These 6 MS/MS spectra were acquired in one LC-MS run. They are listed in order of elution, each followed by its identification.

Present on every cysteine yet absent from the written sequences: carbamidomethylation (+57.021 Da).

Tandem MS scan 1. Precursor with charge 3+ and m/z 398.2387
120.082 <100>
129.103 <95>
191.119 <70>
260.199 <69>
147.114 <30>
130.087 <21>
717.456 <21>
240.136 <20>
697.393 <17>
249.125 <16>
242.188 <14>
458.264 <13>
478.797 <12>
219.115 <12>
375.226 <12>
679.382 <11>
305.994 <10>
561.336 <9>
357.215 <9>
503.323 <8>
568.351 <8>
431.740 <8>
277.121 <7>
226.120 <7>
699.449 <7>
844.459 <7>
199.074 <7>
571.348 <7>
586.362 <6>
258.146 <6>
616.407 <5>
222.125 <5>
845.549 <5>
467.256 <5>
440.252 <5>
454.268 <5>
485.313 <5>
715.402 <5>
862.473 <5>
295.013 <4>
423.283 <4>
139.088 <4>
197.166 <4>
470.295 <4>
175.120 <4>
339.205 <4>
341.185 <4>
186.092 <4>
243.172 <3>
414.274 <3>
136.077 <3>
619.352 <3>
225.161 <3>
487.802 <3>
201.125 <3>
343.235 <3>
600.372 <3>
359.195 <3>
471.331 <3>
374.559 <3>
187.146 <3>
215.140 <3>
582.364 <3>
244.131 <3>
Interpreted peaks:
120.082 F immonium
129.103 y1-H2O+
130.087 y1-NH3+
147.114 y1+
187.146 int(TL-CO)
191.119 a2+
215.140 int(TL)
219.115 b2+
240.136 int(EK-H2O)
242.188 y2-H2O+
243.172 y2-NH3+
244.131 int(KD)
249.125 int(FE-CO)
258.146 int(EK)
260.199 y2+
277.121 int(FE)
341.185 int(EKT-H2O)
343.235 int(KTL)
357.215 y3-H2O+
359.195 int(EKT)
374.559 y9+++
375.226 y3+
414.274 y7-H2O++
423.283 y7++
458.264 int(TLKD)
467.256 b8++
471.331 int(KTLK)
478.797 y8-H2O++
485.313 y4-H2O+
487.802 y8++
503.323 y4+
561.336 y9++
616.407 y5+
699.449 y6-H2O+
717.456 y6+
845.549 y7+
Best candidate: AFEKTLKDLK, probability 0.99
Modified residues: none

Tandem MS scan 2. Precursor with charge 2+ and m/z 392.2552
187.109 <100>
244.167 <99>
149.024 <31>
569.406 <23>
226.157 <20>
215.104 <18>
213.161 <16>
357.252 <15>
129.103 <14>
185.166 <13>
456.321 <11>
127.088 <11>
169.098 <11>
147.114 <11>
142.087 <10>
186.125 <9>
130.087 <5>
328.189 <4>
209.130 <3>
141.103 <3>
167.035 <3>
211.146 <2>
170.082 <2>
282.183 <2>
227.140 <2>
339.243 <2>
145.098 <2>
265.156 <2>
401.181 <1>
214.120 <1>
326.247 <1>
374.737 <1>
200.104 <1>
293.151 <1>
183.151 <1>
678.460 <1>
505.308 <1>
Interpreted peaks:
129.103 y1-H2O+
130.087 y1-NH3+
147.114 y1+
183.151 int(IP-CO)
185.166 int(VI-CO)
187.109 a2+
211.146 int(IP)
213.161 int(VI)
215.104 b2+
226.157 y2-H2O+
227.140 y2-NH3+
244.167 y2+
326.247 int(IVI)
328.189 b3+
339.243 y3-H2O+
357.252 y3+
456.321 y4+
569.406 y5+
Best candidate: N[+0.9840]VIVIPK, probability 0.99
Modified residues: deamidation on N1
Protein match: Aldo-keto reductase family 1 member B10 (AKR1B10, O60218)
Residues: 257-263

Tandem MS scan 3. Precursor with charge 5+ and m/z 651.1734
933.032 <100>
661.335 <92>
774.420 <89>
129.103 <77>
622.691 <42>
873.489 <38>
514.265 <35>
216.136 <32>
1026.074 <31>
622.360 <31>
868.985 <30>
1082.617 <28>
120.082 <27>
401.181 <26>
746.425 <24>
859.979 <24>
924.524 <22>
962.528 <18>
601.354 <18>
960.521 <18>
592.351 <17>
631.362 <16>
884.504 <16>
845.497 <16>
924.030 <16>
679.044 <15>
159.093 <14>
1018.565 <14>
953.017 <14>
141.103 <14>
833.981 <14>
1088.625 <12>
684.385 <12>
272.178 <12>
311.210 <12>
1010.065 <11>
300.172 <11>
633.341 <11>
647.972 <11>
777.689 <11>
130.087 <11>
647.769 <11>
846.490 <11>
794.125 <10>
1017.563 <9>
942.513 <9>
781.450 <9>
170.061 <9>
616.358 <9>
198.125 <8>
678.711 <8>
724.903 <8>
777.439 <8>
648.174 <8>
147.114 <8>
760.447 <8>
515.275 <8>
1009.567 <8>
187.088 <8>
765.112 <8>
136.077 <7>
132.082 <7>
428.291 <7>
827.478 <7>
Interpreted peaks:
120.082 F immonium
129.103 y1-H2O+
130.087 y1-NH3+
147.114 y1+
159.093 W immonium
198.125 int(SK-H2O)
216.136 int(SK)
272.178 int(LW-CO)
300.172 int(LW)
401.181 b3+
428.291 int(IVSK)
514.265 b4+
592.351 b10-H2O++
601.354 b10++
622.360 y5+
633.341 a5+
647.769 precursor-NH3^5
647.972 precursor-NH3^5 M+1
648.174 precursor-NH3^5 M+2
661.335 b5+
684.385 y16+++
746.425 a6+
760.447 y12++
774.420 b6+
833.981 y13++
845.497 a7+
873.489 b7+
884.504 y14++
924.030 y15-H2O++
924.524 y15-NH3++
933.032 y15++
942.513 b8-H2O+
960.521 b8+
1017.563 y16-NH3++
1026.074 y16++
1082.617 y17++
1088.625 b9+
Best candidate: REDLFIVSKLWPTFFERPLVRKAFEK, probability 0.99
Modified residues: none
Protein match: Aldo-keto reductase family 1 member B10 (AKR1B10, O60218)
Residues: 70-95

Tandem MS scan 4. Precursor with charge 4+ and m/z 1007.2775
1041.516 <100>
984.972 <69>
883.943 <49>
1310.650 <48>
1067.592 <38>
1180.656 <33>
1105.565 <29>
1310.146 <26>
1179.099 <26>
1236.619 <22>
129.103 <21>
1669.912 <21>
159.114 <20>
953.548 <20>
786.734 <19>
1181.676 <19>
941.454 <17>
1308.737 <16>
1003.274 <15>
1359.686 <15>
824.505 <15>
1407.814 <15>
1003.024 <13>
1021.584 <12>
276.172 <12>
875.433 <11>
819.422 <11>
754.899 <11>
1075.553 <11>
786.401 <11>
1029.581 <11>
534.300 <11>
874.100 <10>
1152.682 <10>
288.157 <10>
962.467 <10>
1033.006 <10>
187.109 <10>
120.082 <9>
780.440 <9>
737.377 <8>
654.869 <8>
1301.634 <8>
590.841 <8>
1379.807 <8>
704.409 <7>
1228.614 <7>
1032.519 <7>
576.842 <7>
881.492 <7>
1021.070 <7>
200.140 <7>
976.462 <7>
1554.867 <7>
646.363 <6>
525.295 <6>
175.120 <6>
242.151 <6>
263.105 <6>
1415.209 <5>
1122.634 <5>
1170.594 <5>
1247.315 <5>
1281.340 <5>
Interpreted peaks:
120.082 F immonium
159.114 a2+
175.120 y1+
187.109 b2+
242.151 int(IQ)
263.105 int(FD)
276.172 int(FK)
288.157 b3+
525.295 b10-H2O++
534.300 b10++
590.841 b11++
646.363 b12-NH3++
654.869 b12++
704.409 b13++
737.377 y18+++
754.899 y12++
786.401 y19+++
786.734 y19+++ M+1
819.422 y13++
824.505 b8+
875.433 y6-NH3+
883.943 y14++
941.454 y15++
953.548 b9+
962.467 y7-NH3+
976.462 y16-NH3++
984.972 y16++
1003.024 precursor-NH3++++
1003.274 precursor-NH3++++ M+1
1021.070 b18-NH3++
1029.581 b18++
1032.519 y17-H2O++
1033.006 y17-NH3++
1041.516 y17++
1067.592 b10+
1075.553 y8-NH3+
1105.565 y18++
1170.594 y19-NH3++
1179.099 y19++
1236.619 y20++
1301.634 y21-NH3++
1308.737 b12+
1310.146 y21++
1310.650 y21++ M+1
1359.686 y22++
1379.807 a13+
1407.814 b13+
1415.209 y23-NH3++
1554.867 b14+
1669.912 b15+
Best candidate: SVTPARIVENIQVFDFKLSDEEMATILSFNRNWR, probability 0.99
Modified residues: none
Protein match: Aldo-keto reductase family 1 member B10 (AKR1B10, O60218)
Residues: 264-297

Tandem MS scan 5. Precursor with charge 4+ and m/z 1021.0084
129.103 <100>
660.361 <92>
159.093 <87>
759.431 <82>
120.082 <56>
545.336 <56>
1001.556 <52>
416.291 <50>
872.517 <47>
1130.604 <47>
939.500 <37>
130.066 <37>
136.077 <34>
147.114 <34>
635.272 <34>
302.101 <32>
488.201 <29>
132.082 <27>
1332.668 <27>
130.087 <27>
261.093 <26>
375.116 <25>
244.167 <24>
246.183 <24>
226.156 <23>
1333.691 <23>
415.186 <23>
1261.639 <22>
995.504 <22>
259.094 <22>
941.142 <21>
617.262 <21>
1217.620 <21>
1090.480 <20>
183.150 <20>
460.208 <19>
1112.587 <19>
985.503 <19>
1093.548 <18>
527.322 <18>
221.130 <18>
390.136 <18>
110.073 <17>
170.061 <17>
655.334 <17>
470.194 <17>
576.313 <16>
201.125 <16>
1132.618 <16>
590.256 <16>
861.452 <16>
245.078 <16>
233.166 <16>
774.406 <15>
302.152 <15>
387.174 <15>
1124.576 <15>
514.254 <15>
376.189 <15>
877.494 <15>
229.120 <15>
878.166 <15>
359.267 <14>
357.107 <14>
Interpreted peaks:
120.082 F immonium
129.103 y1-H2O+
130.087 y1-NH3+
147.114 y1+
159.093 W immonium
201.125 int(DL-CO)
226.156 int(PK)
229.120 int(DL)
245.078 int(DE)
246.183 y2+
259.094 int(EE)
261.093 int(ME)
302.101 int(DEG)
357.107 b4-H2O+
359.267 y3+
375.116 b4+
376.189 int(DLF)
390.136 int(MEE)
415.186 int(DEGL)
416.291 y4+
460.208 a5+
470.194 b5-H2O+
488.201 b5+
527.322 y5-H2O+
545.336 y5+
617.262 b6-H2O+
635.272 b6+
660.361 y6+
759.431 y7+
872.517 y8+
985.503 b20-H2O++
1001.556 y9+
1090.480 b10+
1112.587 y10-H2O+
1124.576 b22++
1130.604 y10+
1217.620 b24++
1261.639 y11+
1332.668 y12+
Best candidate: SGDDLFPKDDKGNAIGGKATFLDAWEAMEELVDEGLVK, probability 0.90
Modified residues: none
Protein match: Aldo-keto reductase family 1 member B10 (AKR1B10, O60218)
Residues: 118-155

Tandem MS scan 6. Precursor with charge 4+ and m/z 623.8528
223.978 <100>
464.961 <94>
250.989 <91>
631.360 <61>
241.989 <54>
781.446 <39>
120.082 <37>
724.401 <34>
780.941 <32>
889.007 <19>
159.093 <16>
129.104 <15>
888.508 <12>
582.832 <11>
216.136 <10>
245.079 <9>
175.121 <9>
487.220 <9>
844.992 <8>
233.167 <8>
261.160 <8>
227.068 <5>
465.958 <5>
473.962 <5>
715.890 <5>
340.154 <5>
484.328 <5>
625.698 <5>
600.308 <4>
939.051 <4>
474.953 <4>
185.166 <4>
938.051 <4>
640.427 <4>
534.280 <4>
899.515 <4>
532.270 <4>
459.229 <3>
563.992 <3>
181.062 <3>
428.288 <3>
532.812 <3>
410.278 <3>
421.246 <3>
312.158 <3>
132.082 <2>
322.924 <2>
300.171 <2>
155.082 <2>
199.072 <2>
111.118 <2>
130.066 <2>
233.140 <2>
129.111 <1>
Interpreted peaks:
120.082 F immonium
159.093 W immonium
175.121 y1+
227.068 b2-H2O+
245.079 b2+
340.154 b3-H2O+
421.246 y10+++
428.288 int(IVSK)
484.328 y4+
487.220 b4-H2O+
582.832 y9++
600.308 b5-H2O+
625.698 y15+++
631.360 y10++
640.427 y5+
715.890 y11-NH3++
724.401 y11++
780.941 y12++
781.446 y12++ M+1
844.992 y13++
888.508 y14++
889.007 y14++ M+1
899.515 y7-NH3+
938.051 y15++
Best candidate: EDLFIVSKLWPTFFERPLVR, probability 0.99
Modified residues: none
Protein match: Aldo-keto reductase family 1 member B10 (AKR1B10, O60218)
Residues: 71-90

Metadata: The specimen is from Homo sapiens. Protein digestion was performed with trypsin. The experiment used HCD for fragmentation.